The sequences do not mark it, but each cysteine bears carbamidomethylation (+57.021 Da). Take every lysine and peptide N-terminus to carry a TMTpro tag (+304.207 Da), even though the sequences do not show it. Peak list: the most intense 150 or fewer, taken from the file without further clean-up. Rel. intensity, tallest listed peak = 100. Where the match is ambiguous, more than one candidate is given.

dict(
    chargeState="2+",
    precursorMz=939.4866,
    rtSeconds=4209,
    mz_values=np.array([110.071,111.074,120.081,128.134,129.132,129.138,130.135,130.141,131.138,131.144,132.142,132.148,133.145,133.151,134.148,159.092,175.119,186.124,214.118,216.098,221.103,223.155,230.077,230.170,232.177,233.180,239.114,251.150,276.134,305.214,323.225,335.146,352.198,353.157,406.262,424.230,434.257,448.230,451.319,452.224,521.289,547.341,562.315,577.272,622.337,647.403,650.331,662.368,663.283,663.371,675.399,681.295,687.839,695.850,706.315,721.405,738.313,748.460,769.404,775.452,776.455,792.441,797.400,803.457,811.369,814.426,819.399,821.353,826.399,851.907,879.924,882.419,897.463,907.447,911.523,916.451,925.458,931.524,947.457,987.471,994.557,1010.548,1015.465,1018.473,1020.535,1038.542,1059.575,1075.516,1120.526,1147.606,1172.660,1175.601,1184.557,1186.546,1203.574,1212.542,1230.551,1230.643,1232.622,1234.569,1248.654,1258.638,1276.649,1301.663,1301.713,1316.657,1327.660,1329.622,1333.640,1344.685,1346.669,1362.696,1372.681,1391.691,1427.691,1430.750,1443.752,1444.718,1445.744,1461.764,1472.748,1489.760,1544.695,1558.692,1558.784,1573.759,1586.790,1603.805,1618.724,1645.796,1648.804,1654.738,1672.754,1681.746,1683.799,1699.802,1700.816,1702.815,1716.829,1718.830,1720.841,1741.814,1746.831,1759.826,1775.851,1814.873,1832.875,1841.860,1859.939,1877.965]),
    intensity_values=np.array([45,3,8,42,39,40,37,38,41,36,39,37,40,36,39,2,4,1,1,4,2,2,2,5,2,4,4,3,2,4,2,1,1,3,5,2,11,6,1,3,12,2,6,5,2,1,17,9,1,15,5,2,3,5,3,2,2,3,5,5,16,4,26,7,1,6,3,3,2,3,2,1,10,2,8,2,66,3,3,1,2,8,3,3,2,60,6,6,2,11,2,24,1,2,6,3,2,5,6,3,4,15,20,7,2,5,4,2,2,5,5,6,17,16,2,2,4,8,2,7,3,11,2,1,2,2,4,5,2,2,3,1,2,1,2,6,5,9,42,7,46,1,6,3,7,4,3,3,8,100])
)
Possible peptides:
1) EQLQQQIEEWSR, probability 0.90
Modifications: only the fixed ones
Elemental formula: C75[13C]7H129N21[15N]2O27
Precursor error: -0.9 ppm
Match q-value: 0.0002
From protein: MIA SH3 domain ER export factor 3 (Mia3, A0ABK0LMS4)
Residues: 1427-1438
Organism: Rattus norvegicus
Observed mass: 1876.959 Da
Annotated peaks:
| m/z | ion |
|---|---|
| 1877.965 | p |
| 128.134 | tag reporter |
| 131.138 | tag reporter |
| 129.138 | tag reporter |
| 133.145 | tag reporter |
| 129.132 | tag reporter |
| 134.148 | tag reporter |
| 132.142 | tag reporter |
| 130.141 | tag reporter |
| 132.148 | tag reporter |
| 130.135 | tag reporter |
| 133.151 | tag reporter |
| 131.144 | tag reporter |
| 434.257 | b1 |
| 1444.718 | y11 |
| 803.457 | b4 |
| 1059.575 | b6 |
| 1203.574 | y9 |
| 1075.516 | y8 |
| 562.315 | b2 |
| 448.230 | y3 |
| 577.272 | y4 |
| 675.399 | b3 |
| 406.262 | a1 |
| 1316.657 | y10 |
| 305.214 | tag ion |
| 175.119 | y1 |
| 706.315 | y5 |
| 931.524 | b5 |
| 947.457 | y7 |
| 819.399 | y6 |
| 1172.660 | b7 |
| 1430.750 | b9 |
| 159.092 | Imm-W |
| 1186.546 | y9-NH3 |
| 1427.691 | y11-NH3 |
| 1301.713 | b8 |
| 647.403 | a3 |

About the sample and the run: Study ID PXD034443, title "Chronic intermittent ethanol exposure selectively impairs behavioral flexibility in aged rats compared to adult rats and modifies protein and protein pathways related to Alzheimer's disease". The sample was taken from Rattus norvegicus. Proteins were subjected to digestion with trypsin. The spectra were recorded on Q Exactive HF.